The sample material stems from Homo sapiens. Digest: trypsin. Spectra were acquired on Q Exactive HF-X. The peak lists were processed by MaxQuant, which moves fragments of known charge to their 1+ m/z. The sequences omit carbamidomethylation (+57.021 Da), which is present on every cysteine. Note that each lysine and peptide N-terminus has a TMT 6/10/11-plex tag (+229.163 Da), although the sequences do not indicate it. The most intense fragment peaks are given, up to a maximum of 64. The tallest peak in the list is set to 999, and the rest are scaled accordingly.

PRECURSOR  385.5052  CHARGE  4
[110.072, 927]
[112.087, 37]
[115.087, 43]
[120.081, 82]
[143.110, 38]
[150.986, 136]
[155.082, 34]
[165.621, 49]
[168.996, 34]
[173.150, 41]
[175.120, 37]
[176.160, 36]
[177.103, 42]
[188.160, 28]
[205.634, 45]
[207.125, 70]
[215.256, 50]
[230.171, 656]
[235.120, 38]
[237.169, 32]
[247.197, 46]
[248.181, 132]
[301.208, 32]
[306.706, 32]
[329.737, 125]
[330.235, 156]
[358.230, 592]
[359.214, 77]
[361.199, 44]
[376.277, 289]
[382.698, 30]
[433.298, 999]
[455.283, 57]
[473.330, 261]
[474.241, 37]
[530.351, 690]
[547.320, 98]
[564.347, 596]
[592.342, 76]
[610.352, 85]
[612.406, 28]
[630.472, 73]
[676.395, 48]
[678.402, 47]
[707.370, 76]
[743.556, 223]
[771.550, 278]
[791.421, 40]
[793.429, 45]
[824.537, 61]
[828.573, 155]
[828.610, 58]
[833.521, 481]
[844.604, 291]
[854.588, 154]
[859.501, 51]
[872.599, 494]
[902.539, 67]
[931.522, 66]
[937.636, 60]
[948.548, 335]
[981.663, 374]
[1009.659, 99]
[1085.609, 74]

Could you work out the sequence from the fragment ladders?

The precursor m/z of 385.5052 at charge 4+ translates to a neutral mass of 1537.992 Da.

y ladder as read from the C-terminus, with water plus a proton (19.018) as the base:
y1 376.277: +357.259 = K(+229.16)
y2 433.298: +57.021 = G
y3 530.351: +97.053 = P
MH+ minus the last y ion: 1008.65 = an unread stretch

The b series goes from the N-terminus, and its starting value is a proton (1.007):
b1 301.208: +300.201 = A with the terminal +229.16
b3 771.550: +470.342 = a gap that may be K(+229.16) + L/I (this step gives no order)
b4 872.599: +101.049 = T
b5 1009.659: +137.060 = H
Mass difference, last b ion to MH+ minus H2O: 511.33 = an unread stretch

Sequence with mass gaps: A<gap 470.342>THPGK.

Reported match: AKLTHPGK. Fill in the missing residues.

470.342 Da is K[+229.1629]L, whose residues add up to 470.342.
Its calculated mass is 1537.991 Da, and the precursor gives 1537.992.

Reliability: firm, 99%
Peak labels:
  110.072 imm. H
  155.082 int(PG)
  207.125 int(HP-CO)
  230.171 cleaved tag
  235.120 int(HP)
  301.208 b1
  329.737 b2++
  376.277 y1
  433.298 y2
  530.351 y3
  630.472 a2
  743.556 a3
  771.550 b3
  844.604 a4
  854.588 b4-H2O
  872.599 b4
  981.663 a5
  1009.659 b5